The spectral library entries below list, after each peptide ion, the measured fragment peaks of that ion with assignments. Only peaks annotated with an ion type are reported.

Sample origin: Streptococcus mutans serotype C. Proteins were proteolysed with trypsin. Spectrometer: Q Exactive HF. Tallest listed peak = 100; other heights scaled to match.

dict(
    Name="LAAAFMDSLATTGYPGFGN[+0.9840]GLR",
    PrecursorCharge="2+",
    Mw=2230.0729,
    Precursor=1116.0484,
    msms=[(157.133, 8, "a2"), (175.118, 6, "y1"), (185.128, 24, "b2"), (214.118, 6, "AAA internal"), (219.113, 4, "AF internal"), (256.165, 19, "b3"), (290.151, 8, "AAF internal"), (327.202, 14, "b4"), (345.224, 92, "y3"), (361.189, 4, "AAAF internal"), (442.238, 8, "y4-H2O"), (460.252, 7, "y4"), (474.275, 5, "b5"), (517.271, 8, "y5"), (789.350, 5, "b8-H2O"), (801.390, 8, "y8-NH3"), (818.413, 100, "y8"), (981.473, 6, "y9"), (1038.500, 40, "y10"), (1139.545, 28, "y11"), (1240.595, 44, "y12"), (1311.631, 55, "y13"), (1511.736, 19, "y15")]
)
Probability: 0.99